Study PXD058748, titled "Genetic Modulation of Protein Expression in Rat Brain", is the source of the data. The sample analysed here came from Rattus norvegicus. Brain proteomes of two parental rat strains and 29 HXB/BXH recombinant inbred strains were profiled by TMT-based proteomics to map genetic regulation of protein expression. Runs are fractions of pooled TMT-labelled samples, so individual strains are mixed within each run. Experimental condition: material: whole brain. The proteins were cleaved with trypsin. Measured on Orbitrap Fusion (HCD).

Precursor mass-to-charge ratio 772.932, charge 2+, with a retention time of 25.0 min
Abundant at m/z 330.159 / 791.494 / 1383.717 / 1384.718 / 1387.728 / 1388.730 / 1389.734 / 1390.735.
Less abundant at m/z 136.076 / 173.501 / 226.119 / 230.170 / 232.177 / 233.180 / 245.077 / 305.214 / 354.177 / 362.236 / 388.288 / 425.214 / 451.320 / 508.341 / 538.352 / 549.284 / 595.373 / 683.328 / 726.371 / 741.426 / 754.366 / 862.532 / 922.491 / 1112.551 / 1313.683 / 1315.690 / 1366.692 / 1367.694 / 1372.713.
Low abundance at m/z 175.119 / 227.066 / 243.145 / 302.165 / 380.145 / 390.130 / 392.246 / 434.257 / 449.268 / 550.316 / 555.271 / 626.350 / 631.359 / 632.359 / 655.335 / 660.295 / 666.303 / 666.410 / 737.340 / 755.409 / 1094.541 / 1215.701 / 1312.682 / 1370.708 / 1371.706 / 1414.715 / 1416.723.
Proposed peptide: [Acetyl]-MRPQQAPVSGK[TMTpro]
Estimated confidence: 99%
Modifications: acetylation on the N-terminus and a TMTpro tag on K11 | Elemental formula: C60[13C]7H114N18[15N]2O19S | Theoretical neutral mass: 1543.8465 Da | Bonds covered: 7 of 10 | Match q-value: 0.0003 | Source protein: Golgin subfamily A member 7 (Golga7, Q6AYQ1) | Position in protein: 1-11 | Observed mass: 1543.849 Da
Ions assigned:
a(2) 302.17
tag ion 305.21
b(2) 330.16
y(1) 451.32
y(2) 508.34
b(4) 555.27
y(3) 595.37
a(5) 655.34
b(5)-17 666.30
b(5) 683.33
a(6) 726.37
b(6)-17 737.34
b(6) 754.37
y(5) 791.49
y(6) 862.53
b(10) 1094.54
y(9) 1215.70